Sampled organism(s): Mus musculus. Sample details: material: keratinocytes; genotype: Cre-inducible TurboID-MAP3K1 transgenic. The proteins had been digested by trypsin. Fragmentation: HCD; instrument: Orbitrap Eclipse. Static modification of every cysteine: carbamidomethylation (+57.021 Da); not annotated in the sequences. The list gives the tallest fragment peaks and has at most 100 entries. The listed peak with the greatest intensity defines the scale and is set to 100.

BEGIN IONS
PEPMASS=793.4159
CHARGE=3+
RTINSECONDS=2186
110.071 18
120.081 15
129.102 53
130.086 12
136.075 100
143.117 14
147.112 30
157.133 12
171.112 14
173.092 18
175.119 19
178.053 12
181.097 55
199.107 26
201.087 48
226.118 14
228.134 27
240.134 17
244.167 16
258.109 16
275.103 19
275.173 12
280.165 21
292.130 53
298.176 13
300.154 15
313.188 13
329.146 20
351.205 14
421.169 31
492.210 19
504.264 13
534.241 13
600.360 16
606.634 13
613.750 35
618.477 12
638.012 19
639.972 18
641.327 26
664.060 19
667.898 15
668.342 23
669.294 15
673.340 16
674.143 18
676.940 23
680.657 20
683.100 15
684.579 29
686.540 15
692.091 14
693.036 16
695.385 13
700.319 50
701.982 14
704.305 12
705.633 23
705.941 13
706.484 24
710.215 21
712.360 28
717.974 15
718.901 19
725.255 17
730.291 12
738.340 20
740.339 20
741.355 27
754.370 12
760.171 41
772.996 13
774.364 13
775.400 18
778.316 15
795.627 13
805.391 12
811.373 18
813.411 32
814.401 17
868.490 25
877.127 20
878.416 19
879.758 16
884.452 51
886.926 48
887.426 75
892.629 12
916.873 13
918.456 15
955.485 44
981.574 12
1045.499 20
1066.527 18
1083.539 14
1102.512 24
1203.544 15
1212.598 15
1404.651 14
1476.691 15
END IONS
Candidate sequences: {"AEVQKLQALANEQAATAHEVEK": 0.99}
Formula: C101H168N30O36 | Theoretical neutral mass: 2377.2238 Da | Error: +0.9 ppm | Share of listed intensity explained: 22% | Source protein: Kinectin 1 (Ktn1, F8VQC7) | Residues: 652-673 | Neutral mass: 2377.226 Da
Fragment annotation: 147.112 = y(1) +K, 504.264 = y(4) +EVE, 641.327 = y(5) +H, 712.360 = y(6) +A, 813.411 = y(7) +T, 884.452 = y(8) +A, 955.485 = y(9) +A, 1083.539 = y(10) +Q, 1212.598 = y(11) +E, 201.087 = b(2) +AE, 300.154 = b(3) +V, 868.490 = b(8), 981.574 = b(9) +L, 129.102 = y(1)-H2O, 130.086 = y(1)-NH3, 1066.527 = y(10)-NH3, 173.092 = a(2), 110.071 = Imm-H